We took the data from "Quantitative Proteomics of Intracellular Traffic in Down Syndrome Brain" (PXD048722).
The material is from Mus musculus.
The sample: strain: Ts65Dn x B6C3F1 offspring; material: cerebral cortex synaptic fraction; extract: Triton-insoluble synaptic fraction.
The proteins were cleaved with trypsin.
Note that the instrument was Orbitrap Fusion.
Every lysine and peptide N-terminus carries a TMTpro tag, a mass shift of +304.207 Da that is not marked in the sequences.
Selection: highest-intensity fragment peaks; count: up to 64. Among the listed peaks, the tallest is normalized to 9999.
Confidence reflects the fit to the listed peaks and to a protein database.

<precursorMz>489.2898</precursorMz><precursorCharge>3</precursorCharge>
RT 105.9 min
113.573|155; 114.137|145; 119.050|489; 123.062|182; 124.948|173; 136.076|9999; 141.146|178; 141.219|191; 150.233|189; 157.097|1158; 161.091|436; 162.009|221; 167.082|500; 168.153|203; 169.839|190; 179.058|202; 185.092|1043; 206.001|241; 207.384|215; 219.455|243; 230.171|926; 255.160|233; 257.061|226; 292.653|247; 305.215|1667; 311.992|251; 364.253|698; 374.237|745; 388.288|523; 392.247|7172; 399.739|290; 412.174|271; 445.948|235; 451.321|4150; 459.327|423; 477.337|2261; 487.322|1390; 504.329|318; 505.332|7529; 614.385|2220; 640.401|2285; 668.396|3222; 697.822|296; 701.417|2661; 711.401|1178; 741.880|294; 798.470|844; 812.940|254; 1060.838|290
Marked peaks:
immonium Y 136.076
int PS-CO 157.097
int PS-H2O 167.082
int PS 185.092
intact tag 305.215
a1 364.253
b1 392.247
y4++ 399.739
y1 451.321
a2 477.337
b2-H2O 487.322
b2 505.332
y2 614.385
a3 640.401
b3 668.396
y3 701.417
y4 798.470
Best match: SLYPSYK (99%)
Formula: C57[13C]14H110N10[15N]4O18
Theoretical neutral mass: 1464.8474 Da
Source protein: Guanine deaminase (Gda, Q9R111)
Residues: 253-259
Species: Mus musculus